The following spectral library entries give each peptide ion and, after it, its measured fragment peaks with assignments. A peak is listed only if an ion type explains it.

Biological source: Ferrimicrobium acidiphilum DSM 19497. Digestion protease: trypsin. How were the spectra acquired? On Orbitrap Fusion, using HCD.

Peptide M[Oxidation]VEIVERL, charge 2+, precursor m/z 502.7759
    183.112  3.2% b2-CH4SO
    201.123  34.9% int. VE-CO
    219.116  55.2% a2
    229.118  12.1% int. VE
    247.111  24.6% b2
    288.203  5.5% y2
    312.156  3.1% b3-CH4SO
    376.154  19.8% b3
    417.245  13.1% y3
    461.244  2.9% a4
    470.778  36.1% precursor-CH4SO++
    489.238  4.5% b4
    493.774  2.5% precursor-H2O++
    516.314  31.9% y4
    629.399  36.0% y5
    740.430  7.7% y6-H2O
    758.441  100.0% y6
    857.511  11.9% y7
Probability: 99%

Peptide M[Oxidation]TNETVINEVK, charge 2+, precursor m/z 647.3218
    129.102  5.0% y1-H2O
    130.086  5.7% y1-NH3
    147.112  14.1% y1
    185.091  7.0% b2-CH4SO
    221.094  26.0% a2
    226.082  5.2% int. NE-H2O
    231.078  4.4% b2-H2O
    244.091  13.3% int. NE
    246.180  26.0% y2
    249.090  48.0% b2
    343.162  5.1% int. NEV
    357.176  7.4% int. INE
    357.217  4.3% y3-H2O
    363.133  10.4% b3
    375.225  7.2% y3
    428.180  4.5% b4-CH4SO
    456.246  9.3% int. VINE
    472.238  5.6% y4-NH3
    474.166  7.5% b4-H2O
    489.267  53.8% y4
    492.175  13.9% b4
    564.798  7.2% y10-H2O++
    575.213  5.7% b5-H2O
    593.221  6.2% b5
    602.351  77.4% y5
    615.321  14.8% precursor-CH4SO++
    638.317  17.6% precursor-H2O++
    638.813  17.9% precursor-NH3++
    674.281  9.5% b6-H2O
    692.288  5.0% b6
    701.420  47.8% y6
    787.371  5.1% b7-H2O
    802.468  80.6% y7
    913.498  12.3% y8-H2O
    931.510  57.8% y8
    1027.543  4.5% y9-H2O
    1028.533  13.4% y9-NH3
    1030.463  4.5% b9-H2O
    1045.554  100.0% y9
    1128.592  9.2% y10-H2O
    1146.599  23.2% y10
Probability: 99%